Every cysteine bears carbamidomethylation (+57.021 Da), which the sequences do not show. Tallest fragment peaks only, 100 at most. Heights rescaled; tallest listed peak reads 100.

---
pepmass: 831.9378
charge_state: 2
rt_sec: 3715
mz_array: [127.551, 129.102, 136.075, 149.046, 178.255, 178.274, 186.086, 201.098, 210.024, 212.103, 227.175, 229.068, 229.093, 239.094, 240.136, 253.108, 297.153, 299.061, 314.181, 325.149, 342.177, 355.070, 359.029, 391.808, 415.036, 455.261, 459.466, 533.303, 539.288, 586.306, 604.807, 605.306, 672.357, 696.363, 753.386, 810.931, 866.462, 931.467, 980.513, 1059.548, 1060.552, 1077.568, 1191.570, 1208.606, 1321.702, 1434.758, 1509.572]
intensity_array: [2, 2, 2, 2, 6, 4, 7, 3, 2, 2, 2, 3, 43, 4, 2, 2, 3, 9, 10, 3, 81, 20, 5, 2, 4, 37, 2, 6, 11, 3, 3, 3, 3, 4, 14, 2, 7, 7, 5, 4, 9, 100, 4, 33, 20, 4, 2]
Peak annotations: y1-H2O = 129.102; Y immonium = 136.075; a2 = 201.098; internal-PN = 212.103; internal-IL = 227.175; b2 = 229.093; a3 = 314.181; b3-NH3 = 325.149; b3 = 342.177; b4 = 455.261; y5 = 533.303; y10²⁺ = 539.288; b5 = 586.306; y11²⁺ = 604.807; y11²⁺ iso1 = 605.306; y6 = 696.363; y7 = 753.386; y8 = 866.462; y9 = 980.513; y10-H2O = 1059.548; y10 = 1077.568; y11-NH3 = 1191.570; y11 = 1208.606; y12 = 1321.702
Top hit: (carb)-GQILMPNIGYGSNKK
Confidence: high
Share of listed intensity explained: 79%
Taxon: Mus musculus

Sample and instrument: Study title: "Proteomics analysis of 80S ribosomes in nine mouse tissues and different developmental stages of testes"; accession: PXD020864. Species of origin: Mus musculus. Sample conditions: material: liver; time: adult; extract: 80S ribosome (monosome) proteins. For digestion, trypsin was used. Data were collected with HCD fragmentation on Orbitrap Fusion Lumos.